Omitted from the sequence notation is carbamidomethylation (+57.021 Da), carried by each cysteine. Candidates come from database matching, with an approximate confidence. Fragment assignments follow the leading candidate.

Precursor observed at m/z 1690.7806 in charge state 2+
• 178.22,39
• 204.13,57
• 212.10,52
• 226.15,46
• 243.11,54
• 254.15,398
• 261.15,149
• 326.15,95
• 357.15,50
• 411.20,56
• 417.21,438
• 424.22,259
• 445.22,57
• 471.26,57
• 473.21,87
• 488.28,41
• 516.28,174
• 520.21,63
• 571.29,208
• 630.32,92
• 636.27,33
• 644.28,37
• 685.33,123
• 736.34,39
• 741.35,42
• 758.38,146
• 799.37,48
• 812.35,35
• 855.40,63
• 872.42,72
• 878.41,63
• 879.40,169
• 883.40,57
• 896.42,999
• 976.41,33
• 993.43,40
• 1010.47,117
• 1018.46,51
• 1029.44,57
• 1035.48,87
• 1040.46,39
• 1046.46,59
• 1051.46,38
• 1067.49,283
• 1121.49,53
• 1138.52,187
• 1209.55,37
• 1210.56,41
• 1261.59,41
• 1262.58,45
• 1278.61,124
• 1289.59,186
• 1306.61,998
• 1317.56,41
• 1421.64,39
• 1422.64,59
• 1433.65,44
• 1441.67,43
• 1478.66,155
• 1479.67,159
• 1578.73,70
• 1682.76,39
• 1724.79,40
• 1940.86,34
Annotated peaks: y2 at 204.13, internal NP at 212.10, a2 at 226.15, internal NQ at 243.11, b2 at 254.15, y3 at 261.15, internal NPN at 326.15, internal NQN at 357.15, internal PAAGN at 411.20, b3 at 417.21, y4 at 424.22, internal PNNF at 473.21, a4 at 488.28, b4 at 516.28, internal NQNY at 520.21, y5 at 571.29, b5 at 630.32, internal PNNFY at 636.27, y6 at 685.33, b6-17 at 741.35, b6 at 758.38, y7 at 799.37, b7-17 at 855.40, b7 at 872.42, y8-17 at 879.40, y8 at 896.42, y9-17 at 993.43, y9 at 1010.47, b8-17 at 1018.46, b8 at 1035.48, y10 at 1067.49, y11-17 at 1121.49, y11 at 1138.52, y12 at 1209.55, y12 iso1 at 1210.56, b10-17 at 1261.59, b10 at 1278.61, y13-17 at 1289.59, y13 at 1306.61, y14 at 1421.64, y14 iso1 at 1422.64, b11 at 1441.67, y15 at 1478.66, y15 iso1 at 1479.67, y17 at 1724.79
Best match: [+26.0157]-LNYVNQNYKDYSQFVGDPAAGNPNNFYGGK (prob. 90%)
Modifications: an acetaldehyde adduct on the N-terminus; Theoretical neutral mass: 3379.5534 Da; Mass error: -2.0 ppm; Intensity explained: 88%; From protein: Porin (Fjoh_1779, A5FJ03); Protein's organism: Flavobacterium johnsoniae; Measured neutral mass: 3379.547 Da

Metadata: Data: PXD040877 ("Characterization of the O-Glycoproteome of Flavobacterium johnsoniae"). Origin (species): Flavobacterium johnsoniae UW101. The peptides result from digestion with trypsin. Acquisition instrument: Orbitrap Fusion Lumos.